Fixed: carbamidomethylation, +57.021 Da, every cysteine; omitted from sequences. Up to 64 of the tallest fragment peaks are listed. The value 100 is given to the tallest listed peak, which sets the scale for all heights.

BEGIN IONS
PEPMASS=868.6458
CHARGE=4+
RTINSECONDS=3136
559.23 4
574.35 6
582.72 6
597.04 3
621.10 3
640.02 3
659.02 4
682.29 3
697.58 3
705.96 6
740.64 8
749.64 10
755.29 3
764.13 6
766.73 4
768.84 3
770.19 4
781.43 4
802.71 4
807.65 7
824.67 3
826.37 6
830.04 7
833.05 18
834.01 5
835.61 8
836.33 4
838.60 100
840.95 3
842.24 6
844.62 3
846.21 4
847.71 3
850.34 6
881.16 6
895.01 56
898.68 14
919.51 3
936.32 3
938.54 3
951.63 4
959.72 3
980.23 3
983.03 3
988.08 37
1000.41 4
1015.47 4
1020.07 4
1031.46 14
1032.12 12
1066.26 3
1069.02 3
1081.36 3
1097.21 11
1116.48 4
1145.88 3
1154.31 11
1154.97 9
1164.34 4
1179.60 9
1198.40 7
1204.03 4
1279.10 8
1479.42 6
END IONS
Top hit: VEM[+15.9949]GTSSQNDVDMSWIPQETLNQINKAS[+79.9663]PR (0.80); else VEM[+15.9949]GTSSQNDVDMSWIPQET[+79.9663]LNQINKASPR (0.05)
The peaks do not settle the modification site.
Protein match: Translocon-associated protein subunit alpha (Ssr1, Q9CY50); Residues: 241-270; Precursor neutral mass: 3470.554 Da
Peak annotations (best match): [(838.60, "y14++"), (895.01, "y15++ +I"), (988.08, "y16++ +W"), (1031.46, "y17++ +S"), (1097.21, "y18++ +M"), (1154.31, "y19++ +D"), (1204.03, "y20++ +V"), (836.33, "b8"), (1164.34, "b11 +NDV"), (749.64, "b14++ +DMS"), (898.68, "b16++ +WI"), (846.21, "y15-H3PO4++")]

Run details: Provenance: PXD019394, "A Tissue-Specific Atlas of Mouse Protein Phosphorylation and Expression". Taxon: Mus musculus. Sample conditions: run type: fraction series; material: testis; extract: phosphopeptides, SCX-IMAC enrichment; fraction: 6. Protease: trypsin. Instrument: LTQ Orbitrap; fragmentation: CID. Fragments were measured at unit resolution, so match them within 0.5 m/z.